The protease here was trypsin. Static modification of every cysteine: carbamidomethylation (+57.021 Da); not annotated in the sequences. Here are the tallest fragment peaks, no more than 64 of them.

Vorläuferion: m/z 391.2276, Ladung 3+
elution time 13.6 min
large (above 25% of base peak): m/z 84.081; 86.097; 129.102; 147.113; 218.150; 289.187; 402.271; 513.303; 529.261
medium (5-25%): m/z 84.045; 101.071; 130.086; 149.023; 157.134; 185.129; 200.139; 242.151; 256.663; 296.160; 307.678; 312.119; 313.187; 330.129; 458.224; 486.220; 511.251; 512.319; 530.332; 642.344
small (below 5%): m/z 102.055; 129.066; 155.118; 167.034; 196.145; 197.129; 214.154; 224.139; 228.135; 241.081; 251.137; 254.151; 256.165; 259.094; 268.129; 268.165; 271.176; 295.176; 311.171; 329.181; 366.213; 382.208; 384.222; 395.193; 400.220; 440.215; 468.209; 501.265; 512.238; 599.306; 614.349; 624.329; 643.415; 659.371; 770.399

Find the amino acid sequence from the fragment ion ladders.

The precursor appears at m/z 391.2276 with charge 3+; its neutral mass is 1170.661 Da.

The y series is read from the C-terminus and starts from water plus a proton (19.018):
y1 147.113: +128.095 = K
y2 218.150: +71.037 = A
y3 289.187: +71.037 = A
y4 402.271: +113.084 = L/I
y5 530.332: +128.061 = Q
y6 643.415: +113.083 = L/I
Whole peptide (MH+) minus the last y ion: 528.25 = residues left unassigned

The b series is read from the N-terminus and starts from a proton (1.007):
b2 200.139: +199.132 = tentatively A + K, order unknown
b3 329.181: +129.042 = E
b4 458.224: +129.043 = E
b5 529.261: +71.037 = A
b6 642.344: +113.083 = L/I
b7 770.399: +128.055 = Q

Result: <gap 199.132>EEALQLAAK, incomplete where a mass is shown. L is written for L/I.

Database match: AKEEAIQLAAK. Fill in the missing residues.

199.132 = AK (calculated 199.132)
Calculated mass 1170.661 Da; observed 1170.661 Da.

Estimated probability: 0.99
Ion assignments:
  86.10 L/I immonium
  513.30 y5-NH3
  402.27 y4
  529.26 b5
  129.10 y1-H2O
  289.19 y3
  218.15 y2
  84.08 K-NH3 immonium
  147.11 y1
  530.33 y5
  84.05 E-H2O immonium
  101.07 Q immonium
  200.14 b2
  511.25 b5-H2O
  642.34 b6
  130.09 y1-NH3
  330.13 int EEA
  458.22 b4
  185.13 int AI
  242.15 int IQ
  313.19 int AIQ
  157.13 int AI-CO
  312.12 int EEA-H2O
  440.22 b4-H2O
  329.18 b3
  311.17 b3-H2O
  384.22 int QLAA
  624.33 b6-H2O
  501.27 a5
  614.35 a6
  770.40 b7
  512.24 b5-NH3
  214.15 int IQ-CO
  102.06 E immonium
  271.18 y3-H2O
  259.09 int EE
  256.17 int LAA
  643.42 y6
  241.08 int EE-H2O